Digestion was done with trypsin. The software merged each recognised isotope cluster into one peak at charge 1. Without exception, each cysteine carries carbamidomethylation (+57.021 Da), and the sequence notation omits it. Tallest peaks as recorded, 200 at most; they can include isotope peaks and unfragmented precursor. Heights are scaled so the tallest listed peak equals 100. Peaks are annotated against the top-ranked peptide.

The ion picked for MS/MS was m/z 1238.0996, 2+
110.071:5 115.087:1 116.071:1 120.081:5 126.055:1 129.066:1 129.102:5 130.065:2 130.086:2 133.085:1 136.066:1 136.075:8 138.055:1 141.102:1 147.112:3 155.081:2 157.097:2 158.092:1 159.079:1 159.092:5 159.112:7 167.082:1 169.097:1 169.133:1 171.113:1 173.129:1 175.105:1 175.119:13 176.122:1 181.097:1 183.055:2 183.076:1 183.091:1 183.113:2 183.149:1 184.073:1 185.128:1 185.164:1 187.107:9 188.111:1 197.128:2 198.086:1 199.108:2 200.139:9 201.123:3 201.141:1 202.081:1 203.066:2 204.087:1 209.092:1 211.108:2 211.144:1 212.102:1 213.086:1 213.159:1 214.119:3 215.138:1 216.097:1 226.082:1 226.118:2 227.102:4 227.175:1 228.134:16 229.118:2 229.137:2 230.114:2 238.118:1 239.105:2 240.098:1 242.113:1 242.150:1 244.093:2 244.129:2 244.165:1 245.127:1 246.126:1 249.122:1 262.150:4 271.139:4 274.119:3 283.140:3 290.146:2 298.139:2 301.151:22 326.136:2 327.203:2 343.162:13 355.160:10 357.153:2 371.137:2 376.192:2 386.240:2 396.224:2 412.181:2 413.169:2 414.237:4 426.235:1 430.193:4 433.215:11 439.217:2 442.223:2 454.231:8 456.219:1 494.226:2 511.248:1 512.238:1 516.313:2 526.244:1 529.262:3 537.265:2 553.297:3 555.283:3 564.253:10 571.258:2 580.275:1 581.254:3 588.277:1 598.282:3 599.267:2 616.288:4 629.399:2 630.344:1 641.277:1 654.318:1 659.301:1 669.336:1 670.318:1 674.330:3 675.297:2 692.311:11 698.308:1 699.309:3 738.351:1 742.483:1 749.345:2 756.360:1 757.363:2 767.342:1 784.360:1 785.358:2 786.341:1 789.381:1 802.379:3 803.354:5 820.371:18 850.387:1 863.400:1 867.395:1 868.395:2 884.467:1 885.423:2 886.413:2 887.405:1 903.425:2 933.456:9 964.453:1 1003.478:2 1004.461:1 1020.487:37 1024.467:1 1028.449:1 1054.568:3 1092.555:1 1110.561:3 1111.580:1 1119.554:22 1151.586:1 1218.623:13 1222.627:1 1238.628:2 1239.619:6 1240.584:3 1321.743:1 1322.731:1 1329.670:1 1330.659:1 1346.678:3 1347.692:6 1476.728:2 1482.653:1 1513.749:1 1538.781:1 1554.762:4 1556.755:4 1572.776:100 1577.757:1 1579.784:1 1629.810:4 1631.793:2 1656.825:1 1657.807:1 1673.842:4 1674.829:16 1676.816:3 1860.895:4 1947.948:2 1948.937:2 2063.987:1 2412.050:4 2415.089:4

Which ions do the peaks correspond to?
158.092 is y1-NH3, 159.092 is immonium W, 159.112 is a2, 169.097 is b2-H2O, 171.113 is internal-TP-CO, 173.129 is internal-SL-CO, 175.119 is y1, 176.122 is y1 isotope, 181.097 is internal-TP-H2O, 183.113 is internal-SL-H2O, 184.073 is internal-NS-H2O, 187.107 is b2, 188.111 is b2 isotope, 199.108 is internal-TP, 200.139 is internal-NL-CO, 201.123 is internal-SL, 201.141 is internal-NL-CO isotope, 202.081 is internal-NS, 203.066 is internal-DS, 209.092 is internal-PE-H2O, 214.119 is internal-VN, 227.102 is internal-PE, 228.134 is internal-NL, 229.118 is internal-LD, 229.137 is internal-NL isotope, 242.150 is internal-LQ, 245.127 is y2-NH3, 262.150 is y2, 274.119 is internal-SW, 283.140 is b3-H2O, 301.151 is b3, 327.203 is internal-VNL, 343.162 is internal-NLD, 355.160 is internal-PEQ, 376.192 is y3, 386.240 is a4, 396.224 is b4-H2O, 414.237 is b4, 430.193 is internal-NLDS, 433.215 is y4, 454.231 is internal-PEQV, 511.248 is b5-H2O, 512.238 is b5-NH3, 529.262 is b5, 553.297 is internal-PEQVV, 564.253 is y5, 598.282 is b6-H2O, 599.267 is b6-NH3, 616.288 is b6, 692.311 is y6, 784.360 is b7-H2O, 802.379 is b7, 803.354 is y7-NH3, 820.371 is y7, 903.425 is b8, 933.456 is y8, 1020.487 is y9, 1119.554 is y10, 1218.623 is y11, 1329.670 is y12-NH3, 1346.678 is y12, 1554.762 is y14-H2O, 1572.776 is y14, 1673.842 is y15

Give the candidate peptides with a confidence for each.
SVNLDSWTPEQVVSLQQMGNSR, 99%

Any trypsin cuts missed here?
No missed sites.

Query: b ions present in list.
b2, b3, b4, b5, b6, b7 and b8.

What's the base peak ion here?
What appears at m/z 1572.776 is y14, namely the last 14 residues (PEQVVSLQQMGNSR), charge 1+.

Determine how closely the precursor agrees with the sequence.
The calculated m/z is 1238.1003, so the error is -0.5 ppm.